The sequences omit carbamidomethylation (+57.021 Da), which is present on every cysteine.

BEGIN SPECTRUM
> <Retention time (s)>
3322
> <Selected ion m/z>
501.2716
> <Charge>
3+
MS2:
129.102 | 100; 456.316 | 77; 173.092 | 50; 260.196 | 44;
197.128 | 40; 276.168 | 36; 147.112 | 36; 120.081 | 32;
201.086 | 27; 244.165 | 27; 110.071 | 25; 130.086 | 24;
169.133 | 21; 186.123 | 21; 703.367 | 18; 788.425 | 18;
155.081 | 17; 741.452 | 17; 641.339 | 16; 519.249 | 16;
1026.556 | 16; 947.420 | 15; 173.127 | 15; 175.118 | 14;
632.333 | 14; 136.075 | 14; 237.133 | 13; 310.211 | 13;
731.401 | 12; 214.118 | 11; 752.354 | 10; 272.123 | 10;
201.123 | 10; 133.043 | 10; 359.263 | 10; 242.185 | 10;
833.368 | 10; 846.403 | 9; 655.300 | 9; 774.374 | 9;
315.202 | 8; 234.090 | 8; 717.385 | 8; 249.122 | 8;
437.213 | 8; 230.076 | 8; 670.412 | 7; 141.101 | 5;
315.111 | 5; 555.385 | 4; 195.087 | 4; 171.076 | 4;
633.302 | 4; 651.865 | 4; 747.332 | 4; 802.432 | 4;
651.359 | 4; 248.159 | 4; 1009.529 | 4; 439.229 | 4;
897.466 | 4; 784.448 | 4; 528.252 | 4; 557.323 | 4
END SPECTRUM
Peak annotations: {"147.11": "y1", "260.20": "y2", "359.26": "y3", "456.32": "y4", "555.39": "y5", "784.45": "y7", "1026.56": "y10", "651.36": "y12++", "201.09": "b2", "833.37": "b8", "947.42": "b9", "129.10": "y1-H2O", "130.09": "y1-NH3", "242.19": "y2-H2O", "1009.53": "y10-NH3", "173.09": "a2", "310.21": "int PVL", "120.08": "Imm-F", "651.87": "y12++ isotope"}
Proposed sequence: AEFKGGQDNVPVLK
ID confidence: confident, 99%
Modified residues: none
Formula: C67H108N18O21
Precursor error: -0.4 ppm
Matched intensity: 47%
Cleavages seen: 9 of 13
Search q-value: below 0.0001
Order not shown by the fragments: A1-E2, F3-K4, G5-Q7

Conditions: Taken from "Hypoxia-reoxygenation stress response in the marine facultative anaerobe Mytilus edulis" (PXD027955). Species of origin: Mytilus edulis. Proteolysis: trypsin. The data come from Q Exactive.